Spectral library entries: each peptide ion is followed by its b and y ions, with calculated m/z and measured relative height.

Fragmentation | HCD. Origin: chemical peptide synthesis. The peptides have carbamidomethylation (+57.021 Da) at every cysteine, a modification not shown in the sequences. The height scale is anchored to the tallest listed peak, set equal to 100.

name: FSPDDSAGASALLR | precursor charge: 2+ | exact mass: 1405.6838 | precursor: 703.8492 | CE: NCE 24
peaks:
    [175.12 1] "y1"
    [235.11 4] "b2"
    [559.36 3] "y5"
    [586.80 100] "y12++"
    [630.31 7] "y13++"
    [630.39 2] "y6"
    [687.41 10] "y7"
    [758.45 4] "y8"
    [845.48 4] "y9"
    [960.51 3] "y10"
    [1075.54 2] "y11"
    [1172.59 6] "y12"
$$$$

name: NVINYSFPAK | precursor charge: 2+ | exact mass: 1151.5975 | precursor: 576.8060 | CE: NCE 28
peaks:
    [147.11 7] "y1"
    [214.12 57] "b2"
    [218.15 3] "y2"
    [315.20 42] "y3"
    [327.20 12] "b3"
    [441.25 2] "b4"
    [462.27 10] "y4"
    [470.25 2] "y8++"
    [549.30 14] "y5"
    [604.31 2] "b5"
    [712.37 19] "y6"
    [826.41 58] "y7"
    [939.49 100] "y8"
    [1038.56 2] "y9"
$$$$

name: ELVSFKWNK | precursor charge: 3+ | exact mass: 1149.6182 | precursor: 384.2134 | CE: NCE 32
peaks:
    [147.11 32] "y1"
    [261.16 46] "y2"
    [288.17 14] "y4++"
    [361.70 39] "y5++"
    [405.22 100] "y6++"
    [445.74 3] "b7++"
    [447.24 97] "y3"
    [454.75 22] "y7++"
    [575.33 83] "y4"
    [704.40 3] "b6"
    [722.40 27] "y5"
    [809.43 41] "y6"
$$$$

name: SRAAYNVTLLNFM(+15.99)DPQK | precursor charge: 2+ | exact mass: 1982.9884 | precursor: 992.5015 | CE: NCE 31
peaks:
    [147.11 3] "y1"
    [275.17 5] "y2"
    [372.22 100] "y3"
    [386.21 3] "b4"
    [487.25 11] "y4"
    [549.28 3] "b5"
    [634.29 5] "y5"
    [663.32 6] "b6"
    [675.86 3] "b12++"
    [762.39 9] "b7"
    [781.35 5] "y6"
    [863.44 8] "b8"
    [895.40 9] "y7"
    [976.52 17] "b9"
    [1008.48 6] "y8"
    [1089.61 17] "b10"
    [1121.57 3] "y9"
    [1203.65 11] "b11"
    [1222.61 5] "y10"
    [1350.72 6] "b12"
    [1612.78 17] "b14"
$$$$

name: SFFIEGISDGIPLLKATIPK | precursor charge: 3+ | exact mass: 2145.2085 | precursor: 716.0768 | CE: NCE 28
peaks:
    [147.11 8] "y1"
    [235.11 53] "b2"
    [244.17 46] "y2"
    [382.18 63] "b3"
    [490.83 27] "y9++"
    [495.26 9] "b4"
    [529.33 2] "y5"
    [575.88 7] "y11++"
    [624.30 8] "b5"
    [633.40 8] "y12++"
    [657.43 2] "y6"
    [676.91 40] "y13++"
    [733.45 16] "y14++"
    [761.96 76] "y15++"
    [826.49 100] "y16++"
    [883.03 40] "y17++"
    [956.56 39] "y18++"
    [980.65 59] "y9"
    [1265.78 3] "y12"
    [1352.81 5] "y13"
$$$$